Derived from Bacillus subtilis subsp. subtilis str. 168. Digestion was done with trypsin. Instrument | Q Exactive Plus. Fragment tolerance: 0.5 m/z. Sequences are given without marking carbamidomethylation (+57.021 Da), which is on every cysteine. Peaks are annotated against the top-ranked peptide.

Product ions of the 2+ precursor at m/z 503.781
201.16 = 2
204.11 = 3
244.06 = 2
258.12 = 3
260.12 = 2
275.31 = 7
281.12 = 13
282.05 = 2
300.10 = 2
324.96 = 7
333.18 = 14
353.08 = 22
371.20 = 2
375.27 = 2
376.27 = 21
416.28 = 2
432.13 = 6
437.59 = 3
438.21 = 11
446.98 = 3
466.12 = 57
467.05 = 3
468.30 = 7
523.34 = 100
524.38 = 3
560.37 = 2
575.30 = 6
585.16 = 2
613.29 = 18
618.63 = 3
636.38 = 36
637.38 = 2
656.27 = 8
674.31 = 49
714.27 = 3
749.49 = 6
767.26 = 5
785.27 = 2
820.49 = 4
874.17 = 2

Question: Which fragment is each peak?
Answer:
y2 204.11
y3 275.31
y4 376.27
y5 523.34
y6 636.38
y7 749.49
y7(2+) 375.27
y8 820.49
b4 371.20
b4-18 353.08
b6-18 613.29
y5 M+1 524.38
y6 M+1 637.38

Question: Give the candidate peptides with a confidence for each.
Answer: {"EGALLFTAGK": 0.99}

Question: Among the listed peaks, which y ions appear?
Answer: y2, y3, y4, y5, y6, y7 and y8.

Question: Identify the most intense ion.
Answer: Peak m/z 523.34 -> y5: the last 5 residues (FTAGK), charge 1+.